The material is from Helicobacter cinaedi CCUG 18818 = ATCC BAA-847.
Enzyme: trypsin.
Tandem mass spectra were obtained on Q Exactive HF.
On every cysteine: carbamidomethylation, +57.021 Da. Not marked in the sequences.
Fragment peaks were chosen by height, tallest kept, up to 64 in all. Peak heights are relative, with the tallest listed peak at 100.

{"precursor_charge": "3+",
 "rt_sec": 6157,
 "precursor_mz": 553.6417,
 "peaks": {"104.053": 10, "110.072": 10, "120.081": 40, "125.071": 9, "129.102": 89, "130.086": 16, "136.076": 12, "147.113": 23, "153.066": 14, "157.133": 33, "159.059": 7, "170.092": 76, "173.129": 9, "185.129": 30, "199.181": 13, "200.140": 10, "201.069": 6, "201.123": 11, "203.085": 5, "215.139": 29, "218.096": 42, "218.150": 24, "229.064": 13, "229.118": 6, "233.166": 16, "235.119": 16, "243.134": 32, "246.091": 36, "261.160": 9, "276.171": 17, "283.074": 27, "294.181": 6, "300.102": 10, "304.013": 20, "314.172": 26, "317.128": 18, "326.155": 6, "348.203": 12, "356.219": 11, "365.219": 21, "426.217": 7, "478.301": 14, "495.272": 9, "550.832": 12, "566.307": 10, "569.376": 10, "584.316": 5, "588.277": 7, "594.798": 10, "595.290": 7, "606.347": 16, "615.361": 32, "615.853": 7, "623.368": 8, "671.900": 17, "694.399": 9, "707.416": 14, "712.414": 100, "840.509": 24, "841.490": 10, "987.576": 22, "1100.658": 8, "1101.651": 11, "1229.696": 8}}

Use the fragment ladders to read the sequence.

Precursor (3+) at m/z 553.6417: neutral mass 1657.903 Da.

Series: y; read from: C-terminus; start: water plus a proton (19.018):
y1 147.113: +128.095 = K
y2 218.150: +71.037 = A
y3 365.219: +147.069 = F
y4 478.301: +113.082 = L/I
y5 615.361: +137.060 = H
y6 712.414: +97.053 = P
y7 840.509: +128.095 = K
y8 987.576: +147.067 = F
y9 1100.658: +113.082 = L/I
y10 1229.696: +129.038 = E
What remains between the final y ion and the whole peptide (MH+)? 429.21 = unidentified residues

For the b series, read from the N-terminus and start from a proton (1.007):
b2 246.091: +245.084 = a mass that would fit M + N
b3 317.128: +71.037 = A

The complement of y 1229.696 lies 113.09 from b 317.128: L/I

These singly charged ions give only part of the sequence: [245.084]ALELFKPHLFAK. I and L are not distinguished.

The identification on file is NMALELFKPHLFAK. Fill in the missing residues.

NM weighs 245.083, for the gap of 245.084.
Peptide mass: 1657.901 Da (calculated).

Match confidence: 0.99
Peak assignments: 104.053 (imm(M)), 110.072 (imm(H)), 120.081 (imm(F)), 129.102 (y(1)-H2O), 130.086 (y(1)-NH3), 147.113 (y(1)), 157.133 (internal-AL-CO), 185.129 (internal-AL), 200.140 (y(2)-H2O), 201.123 (y(2)-NH3), 203.085 (internal-MA), 215.139 (internal-LE-CO), 218.096 (a(2)), 218.150 (y(2)), 229.064 (b(2)-NH3), 233.166 (internal-LF-CO), 235.119 (internal-PH), 243.134 (internal-LE), 246.091 (b(2)), 261.160 (internal-LF), 276.171 (internal-FK), 300.102 (b(3)-NH3), 314.172 (internal-ALE), 317.128 (b(3)), 348.203 (internal-PHL), 356.219 (internal-LEL), 365.219 (y(3)), 478.301 (y(4)), 495.272 (internal-PHLF), 550.832 (y(9)++), 566.307 (internal-PHLFA), 606.347 (y(10)-H2O++), 615.361 (y(5)), 671.900 (y(11)++), 707.416 (y(12)++), 712.414 (y(6)), 840.509 (y(7)), 987.576 (y(8)), 1100.658 (y(9)), 1229.696 (y(10))